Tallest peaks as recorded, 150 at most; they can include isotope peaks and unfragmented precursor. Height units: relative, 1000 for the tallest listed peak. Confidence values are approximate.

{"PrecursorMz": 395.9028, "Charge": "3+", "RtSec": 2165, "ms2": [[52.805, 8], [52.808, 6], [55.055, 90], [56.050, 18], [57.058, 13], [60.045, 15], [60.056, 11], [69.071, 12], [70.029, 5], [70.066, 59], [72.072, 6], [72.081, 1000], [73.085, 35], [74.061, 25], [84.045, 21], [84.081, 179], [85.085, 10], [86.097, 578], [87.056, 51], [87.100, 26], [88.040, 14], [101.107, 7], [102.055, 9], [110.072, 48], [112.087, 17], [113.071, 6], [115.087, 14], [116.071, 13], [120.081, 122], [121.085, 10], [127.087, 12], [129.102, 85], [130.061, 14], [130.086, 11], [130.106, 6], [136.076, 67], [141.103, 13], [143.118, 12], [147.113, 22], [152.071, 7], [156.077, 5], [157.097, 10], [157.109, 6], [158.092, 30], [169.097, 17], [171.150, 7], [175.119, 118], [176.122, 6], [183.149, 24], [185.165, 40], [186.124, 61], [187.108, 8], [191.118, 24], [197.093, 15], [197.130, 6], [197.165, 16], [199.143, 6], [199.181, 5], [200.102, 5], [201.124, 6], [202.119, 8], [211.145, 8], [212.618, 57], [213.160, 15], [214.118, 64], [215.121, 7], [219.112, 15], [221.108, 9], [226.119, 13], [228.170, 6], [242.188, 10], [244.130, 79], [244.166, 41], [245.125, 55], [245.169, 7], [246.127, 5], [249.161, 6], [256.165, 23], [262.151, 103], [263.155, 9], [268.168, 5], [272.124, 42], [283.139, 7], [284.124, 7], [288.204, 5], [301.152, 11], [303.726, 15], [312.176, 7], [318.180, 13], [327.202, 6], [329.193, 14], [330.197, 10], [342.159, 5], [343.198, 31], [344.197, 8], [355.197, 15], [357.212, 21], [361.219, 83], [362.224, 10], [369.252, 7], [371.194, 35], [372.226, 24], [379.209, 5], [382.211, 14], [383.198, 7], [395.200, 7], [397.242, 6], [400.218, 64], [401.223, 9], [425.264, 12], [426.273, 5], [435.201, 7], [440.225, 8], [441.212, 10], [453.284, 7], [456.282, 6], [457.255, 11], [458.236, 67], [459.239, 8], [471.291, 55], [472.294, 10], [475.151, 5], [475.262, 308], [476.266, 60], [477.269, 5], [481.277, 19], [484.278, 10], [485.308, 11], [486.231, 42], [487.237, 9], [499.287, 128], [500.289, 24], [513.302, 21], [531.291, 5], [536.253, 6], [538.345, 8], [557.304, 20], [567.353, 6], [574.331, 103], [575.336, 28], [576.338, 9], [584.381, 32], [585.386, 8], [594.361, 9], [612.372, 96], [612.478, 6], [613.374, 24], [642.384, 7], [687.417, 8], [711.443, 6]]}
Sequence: KDGVVLVNVSR
Certainty: 0.99
Alternative assignments: none found
Mods: none; Elemental formula: C51H92N16O16; Calculated monoisotopic mass: 1184.6877 Da; Error: -1.0 ppm; Cleavages seen: 9 of 10
Peak annotations: y1 = 175.119 | y2 = 262.151 | y3 = 361.219 | y4 = 475.262 | y5 = 574.331 | y6 = 687.417 | b2 = 244.130 | b3 = 301.152 | b4 = 400.218 | b5 = 499.287 | b6 = 612.372 | b7 = 711.443 | y1-H2O = 157.109 | y1-NH3 = 158.092 | y2-NH3 = 245.125 | y4-H2O = 457.255 | y4-NH3 = 458.236 | y5-NH3 = 557.304 | b2-H2O = 226.119 | b3-H2O = 283.139 | b3-NH3 = 284.124 | b4-H2O = 382.211 | b5-H2O = 481.277 | b6-H2O = 594.361 | a1 = 101.107 | a4 = 372.226 | a5 = 471.291 | GV-CO internal = 129.102 | GV internal = 157.097 | VS-H2O internal = 169.097 | VV-CO internal = 171.150 | VL-CO internal = 185.165 | VN-CO internal = 186.124 | VS internal = 187.108 | VV internal = 199.143 | VL internal = 213.160 | VN internal = 214.118 | GVV internal = 256.165 | DGV internal = 272.124 | LVN internal = 327.202 | GVVL internal = 369.252 | DGVV internal = 371.194 | VLVN internal = 426.273 | S immonium = 60.045 | V immonium = 72.081 | K-NH3 immonium = 84.081 | L/I immonium = 86.097 | N immonium = 87.056 | D immonium = 88.040 | R-NH3 immonium = 112.087 | V immonium isotope = 73.085 | K-NH3 immonium isotope = 85.085 | L/I immonium isotope = 87.100 | GV-CO internal isotope = 130.106 | y1 isotope = 176.122 | VN internal isotope = 215.121 | y2-NH3 isotope = 246.127 | y2 isotope = 263.155 | y3 isotope = 362.224 | b4 isotope = 401.223 | y4-NH3 isotope = 459.239 | a5 isotope = 472.294 | y4 isotope = 476.266 | y4 2nd isotope = 477.269 | b5 isotope = 500.289 | y5 isotope = 575.336 | y5 2nd isotope = 576.338 | b6 isotope = 613.374

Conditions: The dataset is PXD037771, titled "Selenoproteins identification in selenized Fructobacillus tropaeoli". Organism: Fructobacillus tropaeoli. The sample: strain: CRL 2034; material: cell-free extract; medium: MRSf; time: 24 h growth; extract: size-exclusion chromatography selenium peak fraction, trypsin digest. Protein digestion was performed with trypsin. The mass spectrometer used was Q Exactive HF, with HCD as the fragmentation method.